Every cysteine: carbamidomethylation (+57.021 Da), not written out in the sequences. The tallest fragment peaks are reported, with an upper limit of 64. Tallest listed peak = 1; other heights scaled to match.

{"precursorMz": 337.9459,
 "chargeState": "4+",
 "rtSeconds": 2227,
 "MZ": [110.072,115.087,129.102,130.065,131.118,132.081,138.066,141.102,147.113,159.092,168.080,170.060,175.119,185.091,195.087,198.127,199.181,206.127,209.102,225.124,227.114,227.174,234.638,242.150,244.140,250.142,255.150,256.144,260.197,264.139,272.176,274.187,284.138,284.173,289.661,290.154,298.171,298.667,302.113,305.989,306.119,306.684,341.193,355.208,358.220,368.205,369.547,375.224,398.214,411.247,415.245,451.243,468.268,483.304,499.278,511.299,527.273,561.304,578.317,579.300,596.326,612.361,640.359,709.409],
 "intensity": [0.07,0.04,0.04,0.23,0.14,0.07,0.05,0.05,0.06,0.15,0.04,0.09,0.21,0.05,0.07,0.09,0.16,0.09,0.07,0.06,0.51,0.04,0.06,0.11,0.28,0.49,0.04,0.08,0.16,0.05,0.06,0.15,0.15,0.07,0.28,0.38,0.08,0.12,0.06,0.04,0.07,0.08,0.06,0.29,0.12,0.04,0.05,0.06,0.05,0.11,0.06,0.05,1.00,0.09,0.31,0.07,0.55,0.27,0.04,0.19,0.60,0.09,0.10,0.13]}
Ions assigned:
468.268 → y4
596.326 → y5
527.273 → b4
227.114 → b2-17
290.154 → y5-17^2
499.278 → a4
355.208 → y6^2
244.140 → b2
175.119 → y1
579.300 → y5-17
199.181 → LL-28 internal
274.187 → y2
159.092 → imm W
284.138 → PW internal
709.409 → y6
298.667 → y5^2
411.247 → y3
242.150 → LQ internal
640.359 → b5
612.361 → a5
206.127 → y3^2
256.144 → PW-28 internal
195.087 → GH internal
110.072 → imm H
341.193 → b3
234.638 → y4^2
264.139 → b4^2
451.243 → y4-17
227.174 → LL internal
Likeliest peptide: SRPWLLQGHVR
Certainty: 0.99
Other possibilities: none in contention
Monoisotopic mass: 1347.7524 Da
Bond coverage: 9 of 10
Measured neutral mass: 1347.754 Da
Residues whose order the peaks leave open: S1-R2

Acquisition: The biological source of the sample is Homo sapiens. Precursor fragmentation: HCD.